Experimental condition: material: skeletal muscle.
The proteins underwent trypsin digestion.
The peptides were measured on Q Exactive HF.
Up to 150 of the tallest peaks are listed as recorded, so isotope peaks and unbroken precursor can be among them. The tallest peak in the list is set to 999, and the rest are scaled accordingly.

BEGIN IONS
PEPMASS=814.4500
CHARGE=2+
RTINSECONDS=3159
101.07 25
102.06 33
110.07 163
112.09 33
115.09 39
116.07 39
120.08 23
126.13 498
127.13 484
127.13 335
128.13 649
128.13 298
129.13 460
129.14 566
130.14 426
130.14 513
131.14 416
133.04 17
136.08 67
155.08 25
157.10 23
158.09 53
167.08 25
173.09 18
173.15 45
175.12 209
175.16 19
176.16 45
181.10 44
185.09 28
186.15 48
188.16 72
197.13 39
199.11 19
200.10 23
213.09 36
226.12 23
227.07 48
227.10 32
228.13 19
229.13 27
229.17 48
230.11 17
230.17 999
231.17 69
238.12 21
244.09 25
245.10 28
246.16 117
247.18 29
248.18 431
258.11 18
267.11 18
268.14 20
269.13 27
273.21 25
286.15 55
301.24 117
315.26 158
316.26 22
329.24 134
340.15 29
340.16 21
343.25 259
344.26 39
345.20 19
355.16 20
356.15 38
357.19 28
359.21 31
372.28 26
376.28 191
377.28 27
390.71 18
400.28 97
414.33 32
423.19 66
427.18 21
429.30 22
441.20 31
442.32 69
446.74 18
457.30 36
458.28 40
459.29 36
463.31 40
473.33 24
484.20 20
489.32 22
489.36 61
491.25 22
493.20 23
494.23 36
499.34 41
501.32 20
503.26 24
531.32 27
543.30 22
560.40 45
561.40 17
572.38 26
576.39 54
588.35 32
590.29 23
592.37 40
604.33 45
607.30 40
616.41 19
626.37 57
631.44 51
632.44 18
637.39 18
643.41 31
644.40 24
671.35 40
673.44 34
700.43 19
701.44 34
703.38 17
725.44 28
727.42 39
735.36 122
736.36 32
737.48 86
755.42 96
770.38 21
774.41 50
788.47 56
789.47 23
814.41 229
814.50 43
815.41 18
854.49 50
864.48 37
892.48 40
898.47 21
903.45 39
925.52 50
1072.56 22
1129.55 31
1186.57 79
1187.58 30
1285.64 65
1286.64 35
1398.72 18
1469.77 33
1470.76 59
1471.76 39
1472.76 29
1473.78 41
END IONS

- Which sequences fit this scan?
  1. [TMT6plex]-LVGPEEALSAGEAR | 0.99

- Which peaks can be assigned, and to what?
  immonium E: 102.06
immonium R-NH3: 112.09
reporter ion: 126.13
reporter ion: 127.13
reporter ion: 127.13
reporter ion: 128.13
reporter ion: 128.13
reporter ion: 129.13
reporter ion: 129.14
reporter ion: 130.14
reporter ion: 130.14
reporter ion: 131.14
y1-NH3: 158.09
y1: 175.12
y2-NH3: 229.13
cleaved tag: 230.17
cleaved tag M+1: 231.17
y2: 246.16
internal AGE: 258.11
a1: 315.26
a1 M+1: 316.26
b1: 343.25
b1 M+1: 344.26
internal PEE: 356.15
y3-H2O: 357.19
a2: 414.33
internal PEEA: 427.18
b2: 442.32
b3: 499.34
y5: 503.26
y6: 590.29
y7: 703.38
b5: 725.44
y8: 774.41
b6: 854.49
y9: 903.45
b7: 925.52
y11: 1129.55
y12: 1186.57
y12 M+1: 1187.58
y13: 1285.64
y13 M+1: 1286.64

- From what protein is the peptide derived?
  Multifunctional procollagen lysine hydroxylase and glycosyltransferase LH3 (Plod3, Q9R0E1), residues 362 to 375.

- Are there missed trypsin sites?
  The peptide contains none.

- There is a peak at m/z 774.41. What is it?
  m/z 774.41 is labelled y8, which refers to the last 8 residues (ALSAGEAR), charge 1+.